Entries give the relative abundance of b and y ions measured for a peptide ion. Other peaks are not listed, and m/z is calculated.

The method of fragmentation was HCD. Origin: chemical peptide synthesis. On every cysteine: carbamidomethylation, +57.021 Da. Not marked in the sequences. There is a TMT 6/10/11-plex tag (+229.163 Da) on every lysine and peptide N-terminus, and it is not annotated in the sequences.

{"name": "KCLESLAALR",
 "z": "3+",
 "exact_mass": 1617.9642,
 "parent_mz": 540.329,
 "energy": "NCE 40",
 "m_z": [175.119,288.203,294.218,359.240,374.233,430.277,430.775,495.296,538.812,543.361,587.428,595.354,630.393,630.873,666.391,722.934,759.436,872.520,1032.551],
 "ab": [100,21,13,5,22,14,16,41,81,9,2,78,35,100,49,10,14,6,13],
 "ann": ["y1","y2","b1²⁺","y3","b2²⁺","y4","b3²⁺","b4²⁺","b5²⁺","y5","b1","b6²⁺","y6","b7²⁺","b8²⁺","b9²⁺","y7","y8","y9"]}

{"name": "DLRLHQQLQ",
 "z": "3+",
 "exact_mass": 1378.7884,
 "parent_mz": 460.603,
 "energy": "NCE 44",
 "m_z": [147.076,260.160,307.695,345.197,364.237,432.766,458.281,496.796,560.825,614.382,727.466,864.525,992.584],
 "ab": [48,6,38,100,7,75,15,39,11,4,3,3,1],
 "ann": ["y1","y2","b3²⁺","b1","b4²⁺","b5²⁺","b2","b6²⁺","b7²⁺","b3","b4","b5","b6"]}

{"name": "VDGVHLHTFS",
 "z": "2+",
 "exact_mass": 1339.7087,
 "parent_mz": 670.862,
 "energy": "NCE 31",
 "m_z": [329.239,354.166,369.211,425.753,444.266,491.225,494.282,501.287,544.806,600.355,618.340,737.414,741.368,850.498,897.458,987.557,1012.485],
 "ab": [8,3,69,29,30,45,100,8,61,47,30,88,5,86,4,4,1],
 "ann": ["b1","y3","b5²⁺","b6²⁺","b2","y4","b7²⁺","b3","b8²⁺","b4","b9²⁺","b5","y6","b6","y8","b7","y9"]}

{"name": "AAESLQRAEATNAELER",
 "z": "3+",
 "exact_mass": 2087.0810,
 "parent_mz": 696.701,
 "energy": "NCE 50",
 "m_z": [175.119,301.207,304.162,372.244,417.246,493.285,501.287,528.804,546.288,588.319,593.325,617.325,628.843,679.367,694.350,701.403,731.368,736.389,771.907,829.462,832.416,903.453,957.492,1032.496,1103.533,1185.642],
 "ab": [100,38,10,36,21,5,71,2,5,73,13,7,5,4,1,19,6,12,1,12,5,10,1,5,7,1],
 "ann": ["y1","b1","y2","b2","y3","b7²⁺","b3","b8²⁺","y4","b4","b9²⁺","y5","b10²⁺","b11²⁺","y12²⁺","b5","y6","b12²⁺","b13²⁺","b6","y7","y8","b16²⁺","y9","y10","b9"]}

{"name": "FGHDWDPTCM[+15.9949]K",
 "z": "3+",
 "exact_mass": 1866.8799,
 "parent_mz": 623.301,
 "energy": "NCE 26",
 "m_z": [286.163,342.175,343.677,376.276,392.698,434.260,436.716,441.225,494.230,498.738,523.311,542.756,571.319,591.778,593.280,673.295,683.342,686.346,746.813,784.389,872.425,881.442,987.452,996.469,1185.553],
 "ab": [2,10,15,8,4,1,11,86,100,8,11,7,6,2,8,3,16,16,1,8,6,31,50,6,1],
 "ann": ["b3²⁺","y3²⁺","b4²⁺","y1","y4²⁺","b2","b5²⁺","y5²⁺","b6²⁺","y6²⁺","y2","b7²⁺","b3","y7²⁺","b8²⁺","b9²⁺","y3","b4","b10²⁺","y4","b5","y5","b6","y6","b8"]}

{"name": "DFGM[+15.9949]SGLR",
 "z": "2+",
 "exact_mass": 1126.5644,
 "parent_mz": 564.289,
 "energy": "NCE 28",
 "m_z": [175.119,288.203,345.197,432.257,492.266,549.287,636.313,696.322,783.382,840.376,953.460],
 "ab": [100,3,69,9,7,9,3,5,15,11,2],
 "ann": ["y1","y2","b1","y4","b2","b3","y6","b4","y7","b6","b7"]}

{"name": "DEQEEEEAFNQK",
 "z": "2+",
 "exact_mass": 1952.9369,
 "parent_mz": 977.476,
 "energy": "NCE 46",
 "m_z": [345.197,376.276,474.240,504.334,602.298,618.377,731.341,765.446,836.483,860.383,989.426,1118.469,1189.506],
 "ab": [100,28,67,13,47,13,47,5,4,40,36,24,6],
 "ann": ["b1","y1","b2","y2","b3","y3","b4","y4","y5","b5","b6","b7","b8"]}